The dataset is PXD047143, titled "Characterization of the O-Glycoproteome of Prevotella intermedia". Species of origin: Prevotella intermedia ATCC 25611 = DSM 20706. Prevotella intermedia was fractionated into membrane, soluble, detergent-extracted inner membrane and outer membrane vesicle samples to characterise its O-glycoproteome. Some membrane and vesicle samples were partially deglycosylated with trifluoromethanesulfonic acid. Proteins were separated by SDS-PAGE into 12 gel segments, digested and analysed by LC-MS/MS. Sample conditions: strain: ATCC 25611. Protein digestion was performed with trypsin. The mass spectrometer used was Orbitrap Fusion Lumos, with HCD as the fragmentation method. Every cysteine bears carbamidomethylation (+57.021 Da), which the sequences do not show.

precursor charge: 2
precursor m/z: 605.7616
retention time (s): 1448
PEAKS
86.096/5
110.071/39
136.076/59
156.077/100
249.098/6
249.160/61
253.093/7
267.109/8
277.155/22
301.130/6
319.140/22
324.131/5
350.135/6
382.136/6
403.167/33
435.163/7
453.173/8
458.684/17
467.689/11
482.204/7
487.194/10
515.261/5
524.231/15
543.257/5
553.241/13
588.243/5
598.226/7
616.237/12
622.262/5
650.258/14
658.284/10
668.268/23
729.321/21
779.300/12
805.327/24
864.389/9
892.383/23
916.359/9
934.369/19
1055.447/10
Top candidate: YLEHDAYYH
Reliability: 99%
Mass error: -0.4 ppm | Explained intensity: 93% | Backbone bonds with an ion: 8 of 8 | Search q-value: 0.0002 | Measured neutral mass: 1209.509 Da | Order taken from the database: none
Matched peaks: 156.077: y1 +H; 319.140: y2 +Y; 482.204: y3 +Y; 553.241: y4 +A; 668.268: y5 +D; 805.327: y6 +H; 403.167: y6^2; 934.369: y7 +E; 467.689: y7^2; 524.231: y8^2 +L; 277.155: b2 +YL; 543.257: b4 +EH; 658.284: b5 +D; 729.321: b6 +A; 892.383: b7 +Y; 1055.447: b8 +Y; 301.130: y2-18; 650.258: y5-18; 916.359: y7-18; 458.684: y7-18^2; 249.160: a2; 515.261: a4; 864.389: a7; 249.098: int EH-18; 253.093: int HD; 267.109: int EH; 324.131: int HDA; 350.135: int DAY; 382.136: int EHD; 453.173: int EHDA; 487.194: int HDAY; 86.096: immonium L/I; 110.071: immonium H; 136.076: immonium Y